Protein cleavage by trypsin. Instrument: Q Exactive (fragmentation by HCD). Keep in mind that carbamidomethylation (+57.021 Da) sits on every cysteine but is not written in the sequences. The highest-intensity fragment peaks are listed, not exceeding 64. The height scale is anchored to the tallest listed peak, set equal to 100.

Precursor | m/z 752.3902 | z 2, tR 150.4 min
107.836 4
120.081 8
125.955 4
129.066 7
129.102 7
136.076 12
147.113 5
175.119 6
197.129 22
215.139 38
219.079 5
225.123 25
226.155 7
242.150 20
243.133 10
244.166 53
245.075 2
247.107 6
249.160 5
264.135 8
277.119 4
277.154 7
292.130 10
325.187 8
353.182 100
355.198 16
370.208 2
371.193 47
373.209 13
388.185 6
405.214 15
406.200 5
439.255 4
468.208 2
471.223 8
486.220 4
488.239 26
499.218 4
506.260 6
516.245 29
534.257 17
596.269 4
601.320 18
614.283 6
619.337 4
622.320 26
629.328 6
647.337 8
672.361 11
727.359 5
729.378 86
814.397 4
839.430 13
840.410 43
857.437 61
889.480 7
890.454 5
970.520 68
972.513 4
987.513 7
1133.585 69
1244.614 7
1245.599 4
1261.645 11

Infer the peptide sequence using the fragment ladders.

Precursor at m/z 752.3902 and 2+, hence neutral mass 1502.766 Da.

For the y series, read from the C-terminus and start from water plus a proton (19.018):
y1 147.113: +128.095 = K
y2 244.166: +97.053 = P
y3 373.209: +129.043 = E
y4 488.239: +115.030 = D
y5 601.320: +113.081 = L/I
y6 672.361: +71.041 = A
y7 729.378: +57.017 = G
y8 857.437: +128.059 = Q
y9 970.520: +113.083 = L/I
y10 1133.585: +163.065 = Y
y11 1261.645: +128.060 = Q
Last y ion to whole peptide (MH+): 242.13 = a mass that would fit E + L/I, or K + N

b ladder, read from the N-terminal end, beginning with a proton (1.007):
b2 243.133: +242.126 = a mass that would fit E + L/I, or K + N
b3 371.193: +128.060 = Q
b4 534.257: +163.064 = Y
b5 647.337: +113.080 = L/I

Partial sequence: <242.126>QYLQGALDEPK. L is written for L/I.

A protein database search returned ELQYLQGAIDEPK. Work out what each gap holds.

EL weighs 242.127, for the gap of 242.126.
Its calculated mass is 1502.762 Da, and the precursor gives 1502.766.

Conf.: 99%
Marked peaks: 147.11 -> y1, 244.17 -> y2, 373.21 -> y3, 488.24 -> y4, 601.32 -> y5, 672.36 -> y6, 729.38 -> y7, 857.44 -> y8, 970.52 -> y9, 1133.59 -> y10, 1261.65 -> y11, 243.13 -> b2, 371.19 -> b3, 534.26 -> b4, 647.34 -> b5, 129.10 -> y1-H2O, 226.16 -> y2-H2O, 355.20 -> y3-H2O, 839.43 -> y8-H2O, 840.41 -> y8-NH3, 1244.61 -> y11-NH3, 622.32 -> y11-H2O^2, 225.12 -> b2-H2O, 353.18 -> b3-H2O, 516.25 -> b4-H2O, 629.33 -> b5-H2O, 215.14 -> a2, 506.26 -> a4, 129.07 -> int GA, 242.15 -> int LQ, 245.08 -> int DE, 249.16 -> int YL-CO, 264.14 -> int QY-CO, 277.15 -> int YL, 292.13 -> int QY, 370.21 -> int LQGA, 405.21 -> int LQY, 136.08 -> imm. Y